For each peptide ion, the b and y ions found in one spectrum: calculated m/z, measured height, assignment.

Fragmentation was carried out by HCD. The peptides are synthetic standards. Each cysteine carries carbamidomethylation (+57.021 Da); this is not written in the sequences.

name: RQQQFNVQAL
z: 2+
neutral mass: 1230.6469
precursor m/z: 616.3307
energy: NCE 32
M/Z	height	Annotation
802.395	100	b6
901.464	58	b7
541.284	43	b4
1029.522	43	b8
451.236	37	b7²⁺
688.353	30	b5
132.102	24	y1
203.139	23	y2
401.701	20	b6²⁺
413.226	13	b3
550.783	13	b9²⁺
344.680	9	b5²⁺
285.167	7	b2
1100.560	6	b9
331.198	5	y3

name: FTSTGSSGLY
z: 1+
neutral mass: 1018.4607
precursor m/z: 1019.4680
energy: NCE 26
M/Z	height	Annotation
838.394	100	b9
684.320	55	y7
771.352	51	y8
725.310	40	b8
583.272	34	y6
581.257	28	b6
494.225	21	b5
526.251	21	y5
668.289	21	b7
439.219	14	y4
249.123	13	b2
295.165	9	y2
872.400	8	y9
352.187	7	y3
336.155	5	b3
437.203	5	b4
182.081	4	y1

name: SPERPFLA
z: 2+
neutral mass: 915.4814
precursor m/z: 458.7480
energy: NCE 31
M/Z	height	Annotation
714.357	100	b6
732.404	53	y6
415.232	31	y7²⁺
470.236	23	b4
829.457	20	y7
203.139	19	y2
185.092	14	b2
603.361	14	y5
357.682	13	b6²⁺
284.148	12	b5²⁺
827.441	11	b7
414.224	5	b7²⁺
447.260	5	y4
235.622	3	b4²⁺
567.289	3	b5
314.135	2	b3

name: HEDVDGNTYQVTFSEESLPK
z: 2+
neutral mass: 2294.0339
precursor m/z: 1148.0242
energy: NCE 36
M/Z	height	Annotation
244.166	100	y2
267.109	37	b2
382.136	37	b3
596.231	26	b5
147.113	23	y1
1159.465	19	b10
481.204	16	b4
767.295	16	b7
868.343	16	b8
1031.406	15	b9
444.282	7	y4
1037.515	7	y9
1258.533	7	b11
357.250	4	y3

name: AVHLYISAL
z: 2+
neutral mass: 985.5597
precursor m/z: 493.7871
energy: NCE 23
M/Z	height	Annotation
132.102	100	y1
697.403	56	b6
855.472	56	b8
784.435	55	b7
203.139	53	y2
584.319	33	b5
421.256	21	b4
290.171	14	y3
428.240	12	b8²⁺
308.172	9	b3
392.721	6	b7²⁺
403.255	1	y4

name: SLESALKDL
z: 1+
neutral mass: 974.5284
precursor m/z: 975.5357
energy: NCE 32
M/Z	height	Annotation
375.224	100	y3
844.441	78	b8
488.235	70	b5
330.166	36	b3
488.308	36	y4
201.123	35	b2
601.319	27	b6
417.198	26	b4
646.377	26	y6
559.345	14	y5
775.420	10	y7
729.414	7	b7

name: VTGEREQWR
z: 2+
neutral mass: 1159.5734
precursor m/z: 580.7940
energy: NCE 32
M/Z	height	Annotation
175.119	100	y1
387.704	79	y5²⁺
201.123	52	b2
489.257	45	y3
986.469	45	b8
618.299	41	y4
800.390	41	b7
672.331	34	b6
531.260	27	y8²⁺
543.289	27	b5
361.198	21	y2
480.736	21	y7²⁺
452.225	5	y6²⁺
960.465	5	y7
493.738	4	b8²⁺

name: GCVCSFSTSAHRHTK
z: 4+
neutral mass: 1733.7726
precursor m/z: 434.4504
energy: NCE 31
M/Z	height	Annotation
512.768	100	y9²⁺
469.252	36	y8²⁺
218.059	29	b2
418.728	27	y7²⁺
586.302	18	y10²⁺
629.818	18	y11²⁺
317.128	17	b3
147.113	12	y1
678.379	12	y5
836.449	11	y7
709.833	10	y12²⁺
248.160	8	y2
541.320	8	y4
564.190	7	b5
749.417	7	y6
339.693	6	y5²⁺
375.212	6	y6²⁺
385.219	5	y3
477.158	5	b4
1024.528	2	y9

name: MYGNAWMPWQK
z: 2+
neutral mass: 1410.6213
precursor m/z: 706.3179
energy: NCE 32
M/Z	height	Annotation
558.303	100	y4
1117.525	27	y9
689.344	26	y5
875.423	17	y6
275.171	16	y2
295.111	13	b2
147.113	10	y1
946.460	9	y7
352.133	8	b3
461.251	8	y3
537.213	8	b5
1280.588	6	y10
723.292	4	b6
1060.503	4	y8
466.175	3	b4
854.332	2	b7

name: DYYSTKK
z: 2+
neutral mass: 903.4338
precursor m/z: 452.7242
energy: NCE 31
M/Z	height	Annotation
626.351	100	y5
463.287	47	y4
147.113	37	y1
279.098	22	b2
395.211	15	y6²⁺
275.208	13	y2
376.255	9	y3
313.679	5	y5²⁺
789.414	3	y6

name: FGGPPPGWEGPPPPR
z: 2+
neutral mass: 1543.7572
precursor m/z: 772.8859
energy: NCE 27
M/Z	height	Annotation
642.330	100	y12²⁺
1186.600	46	y11
670.841	38	y13²⁺
1089.548	35	y10
593.804	33	y11²⁺
620.352	19	y6
749.394	12	y7
456.224	11	b5
359.171	9	b4
563.330	9	y5
369.224	8	y3
699.352	7	y14²⁺
262.119	6	b3
466.277	6	y4
935.473	6	y8
992.495	6	y9
796.378	5	b8
925.420	5	b9
545.277	4	y10²⁺
272.172	3	y2
610.298	3	b7
982.442	3	b10
1176.547	3	b12
175.119	2	y1
553.277	2	b6
1079.495	2	b11
1283.653	2	y12